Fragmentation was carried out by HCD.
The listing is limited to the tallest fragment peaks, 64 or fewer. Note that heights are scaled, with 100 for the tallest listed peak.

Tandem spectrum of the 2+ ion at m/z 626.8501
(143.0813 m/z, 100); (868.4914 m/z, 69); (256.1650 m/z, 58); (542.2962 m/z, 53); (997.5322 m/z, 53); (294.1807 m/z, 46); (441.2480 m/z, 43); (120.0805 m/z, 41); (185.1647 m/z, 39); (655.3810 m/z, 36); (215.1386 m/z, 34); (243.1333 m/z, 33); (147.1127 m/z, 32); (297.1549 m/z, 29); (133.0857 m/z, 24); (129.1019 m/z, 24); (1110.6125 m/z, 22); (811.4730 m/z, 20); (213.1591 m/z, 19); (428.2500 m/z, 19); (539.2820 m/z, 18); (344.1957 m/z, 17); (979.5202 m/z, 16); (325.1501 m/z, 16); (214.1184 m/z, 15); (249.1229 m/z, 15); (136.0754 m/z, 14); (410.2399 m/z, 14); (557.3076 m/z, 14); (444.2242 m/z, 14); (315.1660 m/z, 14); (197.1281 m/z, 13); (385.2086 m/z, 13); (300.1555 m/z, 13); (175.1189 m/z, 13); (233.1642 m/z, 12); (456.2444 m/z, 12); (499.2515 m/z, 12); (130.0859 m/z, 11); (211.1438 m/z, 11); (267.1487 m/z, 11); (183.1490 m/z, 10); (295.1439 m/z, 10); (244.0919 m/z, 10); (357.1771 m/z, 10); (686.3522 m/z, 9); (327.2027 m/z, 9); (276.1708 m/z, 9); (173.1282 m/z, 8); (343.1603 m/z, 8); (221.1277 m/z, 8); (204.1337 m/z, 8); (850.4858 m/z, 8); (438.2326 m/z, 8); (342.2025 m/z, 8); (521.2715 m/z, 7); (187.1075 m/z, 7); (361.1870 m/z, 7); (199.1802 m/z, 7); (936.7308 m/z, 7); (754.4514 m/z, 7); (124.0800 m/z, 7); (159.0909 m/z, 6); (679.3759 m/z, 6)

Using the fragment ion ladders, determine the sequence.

The precursor ion at m/z 626.8501 carries charge 2+, so its neutral mass is 1251.686 Da.

y ladder as read from the C-terminus, with water plus a proton (19.018) as the base:
y1 147.1127: +128.0949 = K
y2 294.1807: +147.0680 = F
y3 441.2480: +147.0673 = F
y4 542.2962: +101.0482 = T
y5 655.3810: +113.0848 = L/I
y6 754.4514: +99.0704 = V
y7 811.4730: +57.0216 = G
y8 868.4914: +57.0184 = G
y9 997.5322: +129.0408 = E
y10 1110.6125: +113.0803 = L/I
Subtracting the last y ion from MH+: 142.08 = maybe A + A

b series, read from the N-terminus, starting from a proton (1.007):
b? 143.0813: +142.0740 = maybe A + A
b? 256.1650: +113.0837 = L/I
b? 385.2086: +129.0436 = E
b? 499.2515: +114.0429 = maybe N, or G + G

So far the sequence reads [gap 142.0740]LEGGVLTFFK, with masses in place of the unread parts. Leu and Ile weigh the same, so both are written L.

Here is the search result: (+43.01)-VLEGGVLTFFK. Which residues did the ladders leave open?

(+43.01)-V accounts for the 142.0740 gap (calc. 142.074).
Whole peptide: calculated 1251.686 Da, measured 1251.686.

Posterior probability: 0.99
Peak labels: Imm-F = 120.0805, y1-H2O = 129.1019, y1-NH3 = 130.0859, b1 = 143.0813, y1 = 147.1127, internal VL-CO = 185.1647, internal LT-H2O = 197.1281, internal VL = 213.1591, internal GGV = 214.1184, internal LT = 215.1386, internal TF-CO = 221.1277, internal LE = 243.1333, internal EGG = 244.0919, internal TF = 249.1229, b2 = 256.1650, internal FF-CO = 267.1487, y2-H2O = 276.1708, y2 = 294.1807, internal FF = 295.1439, internal LEG = 300.1555, internal GGVL = 327.2027, internal EGGV = 343.1603, internal LEGG = 357.1771, b3 = 385.2086, y3 = 441.2480, b5 = 499.2515, y4 = 542.2962, y5 = 655.3810, y6 = 754.4514, y7 = 811.4730, y8-H2O = 850.4858, y8 = 868.4914, y9-H2O = 979.5202, y9 = 997.5322, y10 = 1110.6125